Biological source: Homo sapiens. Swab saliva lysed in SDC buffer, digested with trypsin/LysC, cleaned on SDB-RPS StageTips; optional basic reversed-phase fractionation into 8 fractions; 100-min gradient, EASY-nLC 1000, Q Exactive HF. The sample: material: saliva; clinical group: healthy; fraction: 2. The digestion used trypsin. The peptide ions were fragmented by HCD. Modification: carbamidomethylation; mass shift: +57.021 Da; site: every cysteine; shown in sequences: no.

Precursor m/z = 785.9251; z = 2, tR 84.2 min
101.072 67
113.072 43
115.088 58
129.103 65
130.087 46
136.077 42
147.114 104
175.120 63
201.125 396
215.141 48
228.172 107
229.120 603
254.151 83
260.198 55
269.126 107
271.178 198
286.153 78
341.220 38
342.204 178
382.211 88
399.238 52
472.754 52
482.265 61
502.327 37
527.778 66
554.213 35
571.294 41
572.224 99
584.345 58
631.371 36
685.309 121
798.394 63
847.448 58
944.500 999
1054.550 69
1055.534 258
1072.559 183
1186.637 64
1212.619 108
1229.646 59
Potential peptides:
1) DIIR[Deamidated]QPSEEEIIK, probability 99%
Molecular formula: C68H115N17O25
Calculated monoisotopic mass: 1569.8250 Da
Intensity explained: 81%
Bond coverage: 9 of 12
From protein: Astrocytic phosphoprotein PEA-15 (PEA15, Q15121)
Position in protein: 110-122
Taxon: Homo sapiens
Neutral mass: 1569.836 Da
Residues the ladder does not order: D1-I2, S7-E8, E10-I11
Fragment annotation:
101.072 67 immonium Q
113.072 43 unknown
115.088 58 unknown
129.103 65 y1-H2O
130.087 46 y1-NH3
136.077 42 unknown
147.114 104 y1
175.120 63 unknown
201.125 396 a2
215.141 48 unknown
228.172 107 unknown
229.120 603 b2
254.151 83 unknown
260.198 55 y2
269.126 107 unknown
271.178 198 int. IR[Deamidated]
286.153 78 int. R[Deamidated]Q
341.220 38 unknown
342.204 178 b3
382.211 88 unknown
399.238 52 int. IR[Deamidated]Q
472.754 52 y8²⁺
482.265 61 b4-NH3
502.327 37 y4
527.778 66 y9-H2O²⁺
554.213 35 unknown
571.294 41 unknown
572.224 99 int. PSEEE
584.345 58 unknown
631.371 36 y5
685.309 121 int. PSEEEI
798.394 63 unknown
847.448 58 y7
944.500 999 y8
1054.550 69 y9-H2O
1055.534 258 y9-NH3
1072.559 183 y9
1186.637 64 unknown
1212.619 108 y10-NH3
1229.646 59 y10